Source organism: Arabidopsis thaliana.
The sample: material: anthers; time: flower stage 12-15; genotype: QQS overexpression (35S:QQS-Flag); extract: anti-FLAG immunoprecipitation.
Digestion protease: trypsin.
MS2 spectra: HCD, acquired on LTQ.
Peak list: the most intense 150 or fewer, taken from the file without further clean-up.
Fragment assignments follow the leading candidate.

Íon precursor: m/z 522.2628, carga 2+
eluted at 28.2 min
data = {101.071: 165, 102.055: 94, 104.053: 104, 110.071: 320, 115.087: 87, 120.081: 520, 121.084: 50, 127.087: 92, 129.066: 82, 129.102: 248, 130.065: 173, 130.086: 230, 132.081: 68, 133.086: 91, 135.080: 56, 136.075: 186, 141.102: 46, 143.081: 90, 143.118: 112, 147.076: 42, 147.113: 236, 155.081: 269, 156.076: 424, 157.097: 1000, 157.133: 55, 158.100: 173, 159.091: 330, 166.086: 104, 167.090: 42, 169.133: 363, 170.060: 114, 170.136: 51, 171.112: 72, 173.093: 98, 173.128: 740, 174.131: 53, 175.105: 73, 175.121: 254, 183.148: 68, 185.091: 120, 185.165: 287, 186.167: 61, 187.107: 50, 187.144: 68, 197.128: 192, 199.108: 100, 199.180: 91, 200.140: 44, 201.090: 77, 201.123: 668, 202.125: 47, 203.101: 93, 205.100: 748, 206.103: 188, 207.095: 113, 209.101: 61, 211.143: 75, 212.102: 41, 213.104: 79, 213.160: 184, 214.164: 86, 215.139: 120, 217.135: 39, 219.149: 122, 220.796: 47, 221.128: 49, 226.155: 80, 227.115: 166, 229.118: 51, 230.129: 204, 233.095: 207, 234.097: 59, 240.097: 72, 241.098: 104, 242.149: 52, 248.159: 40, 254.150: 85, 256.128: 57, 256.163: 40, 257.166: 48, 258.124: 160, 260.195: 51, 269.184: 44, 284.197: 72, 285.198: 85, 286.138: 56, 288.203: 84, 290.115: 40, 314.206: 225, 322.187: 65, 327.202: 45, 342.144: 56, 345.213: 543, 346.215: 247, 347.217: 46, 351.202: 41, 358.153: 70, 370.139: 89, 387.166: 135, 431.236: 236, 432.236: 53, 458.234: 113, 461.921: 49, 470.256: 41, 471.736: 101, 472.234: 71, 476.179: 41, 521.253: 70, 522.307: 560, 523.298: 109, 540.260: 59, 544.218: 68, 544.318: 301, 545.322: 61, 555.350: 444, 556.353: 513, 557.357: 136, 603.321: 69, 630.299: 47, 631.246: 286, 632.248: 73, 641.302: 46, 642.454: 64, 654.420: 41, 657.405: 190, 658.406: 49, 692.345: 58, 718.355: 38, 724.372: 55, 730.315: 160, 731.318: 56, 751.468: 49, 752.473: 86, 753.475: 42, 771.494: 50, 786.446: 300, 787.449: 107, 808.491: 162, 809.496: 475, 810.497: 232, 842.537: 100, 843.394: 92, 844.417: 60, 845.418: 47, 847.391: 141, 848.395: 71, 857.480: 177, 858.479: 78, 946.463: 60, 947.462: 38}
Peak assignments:
156.076: y1 +H
227.115: y2 +A
358.153: y3 +M
544.218: y5 +AD
631.246: y6 +S
730.315: y7 +V
843.394: y8 +L
201.123: b2 +SL
314.206: b3 +L
209.101: y2-H2O
173.128: a2
104.053: immonium M
110.071: immonium H
174.131: a2 iso1
202.125: b2 iso1
632.248: y6 iso1
731.318: y7 iso1
Top hit: SLLVSADMAH
Match probability: 0.99
Mods: none
Formula: C44H74N12O15S
Residues whose order the peaks leave open: S1-L2, A6-D7